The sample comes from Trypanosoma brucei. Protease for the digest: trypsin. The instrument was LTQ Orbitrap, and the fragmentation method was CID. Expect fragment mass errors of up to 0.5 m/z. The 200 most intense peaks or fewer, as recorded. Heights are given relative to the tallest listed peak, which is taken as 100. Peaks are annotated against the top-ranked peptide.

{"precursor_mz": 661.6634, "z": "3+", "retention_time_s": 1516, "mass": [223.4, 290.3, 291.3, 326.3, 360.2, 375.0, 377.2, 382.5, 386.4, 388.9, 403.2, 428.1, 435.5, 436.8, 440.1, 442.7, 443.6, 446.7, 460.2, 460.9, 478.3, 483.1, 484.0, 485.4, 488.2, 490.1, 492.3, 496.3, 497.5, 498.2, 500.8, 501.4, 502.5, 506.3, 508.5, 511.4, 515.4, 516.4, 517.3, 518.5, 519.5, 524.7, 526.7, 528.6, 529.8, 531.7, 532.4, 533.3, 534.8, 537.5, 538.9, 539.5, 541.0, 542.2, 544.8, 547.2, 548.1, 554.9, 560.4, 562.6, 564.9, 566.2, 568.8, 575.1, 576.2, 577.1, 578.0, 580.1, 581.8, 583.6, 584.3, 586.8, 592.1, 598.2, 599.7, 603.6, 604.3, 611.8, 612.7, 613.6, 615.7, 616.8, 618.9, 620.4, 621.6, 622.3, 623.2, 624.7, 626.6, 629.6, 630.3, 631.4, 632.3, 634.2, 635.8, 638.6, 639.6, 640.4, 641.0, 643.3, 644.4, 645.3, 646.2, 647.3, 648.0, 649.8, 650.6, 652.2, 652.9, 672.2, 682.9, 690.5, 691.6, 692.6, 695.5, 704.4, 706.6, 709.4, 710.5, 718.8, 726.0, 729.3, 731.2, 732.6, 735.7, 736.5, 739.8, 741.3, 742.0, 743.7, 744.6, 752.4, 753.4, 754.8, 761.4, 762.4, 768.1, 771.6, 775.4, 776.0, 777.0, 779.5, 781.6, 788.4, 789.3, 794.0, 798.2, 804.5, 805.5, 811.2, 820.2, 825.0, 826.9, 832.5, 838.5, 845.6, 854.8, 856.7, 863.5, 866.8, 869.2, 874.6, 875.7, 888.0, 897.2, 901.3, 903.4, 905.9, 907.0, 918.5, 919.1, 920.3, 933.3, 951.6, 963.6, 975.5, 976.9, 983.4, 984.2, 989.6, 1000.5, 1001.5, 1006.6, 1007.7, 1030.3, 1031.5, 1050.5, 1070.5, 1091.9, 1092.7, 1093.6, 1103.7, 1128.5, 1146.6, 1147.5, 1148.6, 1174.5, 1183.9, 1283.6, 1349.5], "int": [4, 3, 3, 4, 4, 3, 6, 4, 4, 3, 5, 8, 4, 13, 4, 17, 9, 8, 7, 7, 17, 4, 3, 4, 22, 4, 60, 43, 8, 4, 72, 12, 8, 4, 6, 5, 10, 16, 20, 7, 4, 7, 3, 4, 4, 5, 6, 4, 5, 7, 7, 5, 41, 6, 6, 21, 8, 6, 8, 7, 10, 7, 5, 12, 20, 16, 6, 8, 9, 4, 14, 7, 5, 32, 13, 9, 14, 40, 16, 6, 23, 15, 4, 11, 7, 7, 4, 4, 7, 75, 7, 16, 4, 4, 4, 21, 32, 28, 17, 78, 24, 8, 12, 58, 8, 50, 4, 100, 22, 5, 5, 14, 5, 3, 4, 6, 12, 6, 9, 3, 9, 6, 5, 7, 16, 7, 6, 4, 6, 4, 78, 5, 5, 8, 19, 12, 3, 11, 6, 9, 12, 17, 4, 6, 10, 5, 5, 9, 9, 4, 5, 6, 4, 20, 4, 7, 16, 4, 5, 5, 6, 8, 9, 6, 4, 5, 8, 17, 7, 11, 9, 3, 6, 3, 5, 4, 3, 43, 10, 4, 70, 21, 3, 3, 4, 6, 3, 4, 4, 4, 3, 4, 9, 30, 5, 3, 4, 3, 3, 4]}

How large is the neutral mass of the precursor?
Mass (neutral) 1981.968 Da, computed as (m/z − 1.00728) × 3.

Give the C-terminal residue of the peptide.
Lysine, written K.

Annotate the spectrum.
y6 690.5
y7 761.4
y8 832.5
y9 903.4
y10 1000.5
y10^2+ 500.8
y11 1128.5
y11^2+ 564.9
y14^2+ 744.6
b5 496.3
b9 983.4
b9^2+ 492.3
b10^2+ 541.0
b12^2+ 611.8
b13^2+ 647.3
b17^2+ 854.8
b5-18 478.3
b18^2+ or y17-18^2+ 919.1
b5 13C 497.5
y6 13C 691.6
y7 13C 762.4
y10 13C 1001.5

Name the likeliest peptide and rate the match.
AGHMVPM(+15.99)DQPAAASTIIEK (prob. 95%)

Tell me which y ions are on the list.
y6, y7, y8, y9, y10, y11 and y14.

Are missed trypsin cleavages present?
No site was missed.